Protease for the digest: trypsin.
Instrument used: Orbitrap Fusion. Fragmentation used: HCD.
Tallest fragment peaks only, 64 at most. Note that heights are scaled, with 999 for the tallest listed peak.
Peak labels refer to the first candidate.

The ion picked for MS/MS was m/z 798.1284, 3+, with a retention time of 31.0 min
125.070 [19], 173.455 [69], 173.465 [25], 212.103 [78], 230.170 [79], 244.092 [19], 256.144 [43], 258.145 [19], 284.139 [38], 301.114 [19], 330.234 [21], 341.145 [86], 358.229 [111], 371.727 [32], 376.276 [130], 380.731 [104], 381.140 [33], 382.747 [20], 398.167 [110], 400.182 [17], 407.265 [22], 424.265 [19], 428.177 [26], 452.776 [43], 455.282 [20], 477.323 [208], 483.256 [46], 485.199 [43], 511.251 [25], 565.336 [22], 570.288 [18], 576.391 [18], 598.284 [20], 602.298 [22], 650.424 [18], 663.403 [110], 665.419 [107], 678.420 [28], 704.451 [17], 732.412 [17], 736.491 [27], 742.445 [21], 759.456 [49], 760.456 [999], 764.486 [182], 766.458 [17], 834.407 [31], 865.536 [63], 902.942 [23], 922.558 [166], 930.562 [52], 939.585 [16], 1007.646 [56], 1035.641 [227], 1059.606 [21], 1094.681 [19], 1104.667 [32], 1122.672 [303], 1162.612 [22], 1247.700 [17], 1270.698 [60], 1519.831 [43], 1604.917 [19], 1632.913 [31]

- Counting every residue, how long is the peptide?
  Length: 18 residues.

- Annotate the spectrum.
  y1 +K[+229.1629]: 376.276
y2 +T: 477.323
y3 +W: 663.403
y4 +P: 760.456
y4^2: 380.731
y6 +GI: 930.562
y7 +E: 1059.606
y9 +PN: 1270.698
b1 +[+229.1629]-Q: 358.229
b2 +P: 455.282
b4 +PL: 665.419
b5 +V: 764.486
b6 +T: 865.536
b7 +G: 922.558
b8 +I: 1035.641
b9 +S: 1122.672
b13: 1519.831
b14 +I: 1632.913
y4-H2O: 742.445
y4-H2O^2: 371.727
b9-H2O: 1104.667
a1: 330.234
a5: 736.491
a8: 1007.646
a9: 1094.681
a14: 1604.917
int(PN): 212.103
int(NE): 244.092
int(PW-CO): 256.144
int(VTG): 258.145
int(PW): 284.139
int(NEG): 301.114
int(PNE): 341.145
int(PNEG): 398.167
int(PPLV): 407.265
int(SPNE): 428.177
int(PNEGI): 511.251
int(PPLVTG): 565.336
whole tag: 230.170

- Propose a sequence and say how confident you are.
  #1 [+229.1629]-QPPLVTGISPNEGIPWTK[+229.1629] (0.99)